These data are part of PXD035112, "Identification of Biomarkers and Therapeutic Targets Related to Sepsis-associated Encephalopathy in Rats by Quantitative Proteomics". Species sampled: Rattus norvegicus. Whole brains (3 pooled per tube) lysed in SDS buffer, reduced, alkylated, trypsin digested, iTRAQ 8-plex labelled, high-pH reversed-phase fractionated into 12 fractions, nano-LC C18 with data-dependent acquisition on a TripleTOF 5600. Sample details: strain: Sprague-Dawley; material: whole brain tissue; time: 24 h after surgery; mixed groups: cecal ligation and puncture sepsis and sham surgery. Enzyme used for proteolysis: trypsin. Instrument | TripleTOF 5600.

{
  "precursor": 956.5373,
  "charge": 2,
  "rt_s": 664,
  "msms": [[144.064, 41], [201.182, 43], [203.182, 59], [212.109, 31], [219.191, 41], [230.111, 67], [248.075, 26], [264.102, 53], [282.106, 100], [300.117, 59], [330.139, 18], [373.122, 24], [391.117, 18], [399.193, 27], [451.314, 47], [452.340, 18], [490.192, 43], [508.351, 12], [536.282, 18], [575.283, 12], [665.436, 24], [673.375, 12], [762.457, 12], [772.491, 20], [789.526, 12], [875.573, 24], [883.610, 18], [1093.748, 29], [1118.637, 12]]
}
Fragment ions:
451.314  y1
490.192  b4
144.064  b1
1093.748  y4
883.610  y2
Possible identities: {"(ac)-TSC(cam)VAEEPIK(itraq8)K(itraq8)": "99%"}
Modifications: acetylation on the N-terminus, carbamidomethylation on C3, an iTRAQ 8-plex tag on K10 and an iTRAQ 8-plex tag on K11
Chemical formula: C69[13C]14H142N20[15N]2O26S
Explained intensity: 19%
Backbone bonds with an ion: 5 of 10
Source protein: Aspartoacylase (Aspa, Q9R1T5)
Species: Rattus norvegicus
Neutral mass: 1911.060 Da